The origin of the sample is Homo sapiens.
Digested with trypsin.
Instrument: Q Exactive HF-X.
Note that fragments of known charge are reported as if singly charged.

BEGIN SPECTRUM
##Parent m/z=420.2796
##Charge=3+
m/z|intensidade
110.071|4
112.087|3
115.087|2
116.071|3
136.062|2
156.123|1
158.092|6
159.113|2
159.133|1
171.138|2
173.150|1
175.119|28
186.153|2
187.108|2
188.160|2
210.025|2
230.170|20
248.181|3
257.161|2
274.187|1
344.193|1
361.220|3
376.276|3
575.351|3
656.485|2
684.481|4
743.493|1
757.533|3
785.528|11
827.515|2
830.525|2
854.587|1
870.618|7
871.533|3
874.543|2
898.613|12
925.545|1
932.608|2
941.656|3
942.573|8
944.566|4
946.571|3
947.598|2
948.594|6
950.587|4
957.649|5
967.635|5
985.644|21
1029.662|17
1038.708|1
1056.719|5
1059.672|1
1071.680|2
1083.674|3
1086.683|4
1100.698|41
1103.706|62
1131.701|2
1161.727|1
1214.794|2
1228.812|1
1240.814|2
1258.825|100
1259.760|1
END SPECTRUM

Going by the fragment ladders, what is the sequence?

Charge 3+ and m/z 420.2796 put the neutral mass of the precursor at 1257.817 Da.

y-ion ladder, read starting at the C-terminus, from H2O plus a proton (19.018):
y1 175.119: +156.101 = R
y2 274.187: +99.068 = V
y3 361.220: +87.033 = S
y5 575.351: +214.131 = maybe L/I + T; order not shown
y6 932.608: +357.257 = K(+229.16)
How far from the last y ion to MH+? 326.22 = P with the terminal +229.16

b-ion ladder, read starting at the N-terminus, from a single proton (1.007):
b2 684.481: +683.474 = maybe K(+229.16) + P, after taking off the terminal +229.16; order not shown
b3 785.528: +101.047 = T
b4 898.613: +113.085 = L/I
b5 985.644: +87.031 = S
End of the b ladder to MH+ - H2O: 255.17 = maybe R + V; order not shown

The assignment is (+229.16)-PK(+229.16)TISVR, and calculation gives its mass as 1257.817 Da. The masses do not tell L from I, so that choice is not read from the ladders.

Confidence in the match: 99%
Peaks accounted for:
ion	m/z
R-NH3 immonium	112.087
y1-NH3+	158.092
y1+	175.119
cleaved tag	230.170
y2-NH3+	257.161
y2+	274.187
y3-NH3+	344.193
y3+	361.220
y5+	575.351
a2+	656.485
b2+	684.481
a3+	757.533
b3+	785.528
a4+	870.618
b4+	898.613
y6+	932.608
a5+	957.649
b5-H2O+	967.635
b5+	985.644
precursor+	1258.825